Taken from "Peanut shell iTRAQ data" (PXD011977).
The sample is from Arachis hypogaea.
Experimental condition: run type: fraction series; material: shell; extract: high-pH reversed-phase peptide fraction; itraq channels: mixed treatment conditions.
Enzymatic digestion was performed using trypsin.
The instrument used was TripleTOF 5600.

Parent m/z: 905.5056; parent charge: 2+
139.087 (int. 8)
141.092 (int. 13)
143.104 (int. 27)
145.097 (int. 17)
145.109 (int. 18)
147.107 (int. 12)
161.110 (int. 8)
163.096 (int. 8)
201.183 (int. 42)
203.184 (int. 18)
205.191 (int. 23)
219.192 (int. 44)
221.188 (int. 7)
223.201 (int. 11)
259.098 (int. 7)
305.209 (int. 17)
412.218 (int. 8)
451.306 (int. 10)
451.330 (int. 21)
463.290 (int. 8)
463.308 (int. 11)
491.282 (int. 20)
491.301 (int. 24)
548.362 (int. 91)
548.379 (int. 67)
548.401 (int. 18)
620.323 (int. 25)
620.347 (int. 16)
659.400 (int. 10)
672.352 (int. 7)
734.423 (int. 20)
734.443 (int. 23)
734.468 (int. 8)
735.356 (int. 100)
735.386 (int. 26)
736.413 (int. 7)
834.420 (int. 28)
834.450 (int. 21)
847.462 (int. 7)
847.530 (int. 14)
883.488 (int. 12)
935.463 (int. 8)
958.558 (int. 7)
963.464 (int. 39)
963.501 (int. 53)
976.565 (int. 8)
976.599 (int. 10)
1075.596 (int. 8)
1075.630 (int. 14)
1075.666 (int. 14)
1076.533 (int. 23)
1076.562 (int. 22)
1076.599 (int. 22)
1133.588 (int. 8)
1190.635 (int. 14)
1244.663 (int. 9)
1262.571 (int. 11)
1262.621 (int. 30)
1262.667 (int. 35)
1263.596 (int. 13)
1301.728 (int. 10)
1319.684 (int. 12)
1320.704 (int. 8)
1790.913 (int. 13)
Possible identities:
#1 [+304.2054]-WEDVEIGEPK[+304.2054] (confidence 99%)
Modified residues: an iTRAQ 8-plex tag on the N-terminus and an iTRAQ 8-plex tag on K10
Error: +10.9 ppm
Intensity explained: 36%
Bond coverage: 8 of 9
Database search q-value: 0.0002
Residues whose order the peaks leave open: P9-K10
Peak annotations: 463.29 (a1), 491.30 (b1), 548.38 (y2), 620.32 (b2), 659.40 (y3-H2O), 734.44 (y4), 735.36 (b3), 834.42 (b4), 847.53 (y5), 958.56 (y6-H2O), 963.46 (b5), 976.57 (y6), 1075.63 (y7), 1076.56 (b6), 1133.59 (b7), 1190.64 (y8), 1262.62 (b8), 1319.68 (y9)